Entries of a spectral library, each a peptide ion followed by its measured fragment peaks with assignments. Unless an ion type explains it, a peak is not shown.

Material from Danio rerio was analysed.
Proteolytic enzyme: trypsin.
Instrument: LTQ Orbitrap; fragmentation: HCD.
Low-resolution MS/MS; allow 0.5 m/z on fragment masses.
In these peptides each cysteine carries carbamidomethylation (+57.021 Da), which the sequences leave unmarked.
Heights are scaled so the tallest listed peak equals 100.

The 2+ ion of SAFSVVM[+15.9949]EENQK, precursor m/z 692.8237
120.20 (44) "immonium F"
147.16 (18) "y1"
159.12 (25) "b2"
474.25 (16) "b5-H2O"
496.97 (18) "y8++"
604.80 (28) "y10-H2O++"
647.24 (31) "y5"
794.26 (31) "y6"
875.40 (27) "y7-H2O"
893.39 (100) "y7"
894.41 (31) "y7 M+1"
992.37 (24) "y8"
1079.39 (45) "y9"
1080.51 (22) "y9 M+1"
Confidence in the match: confident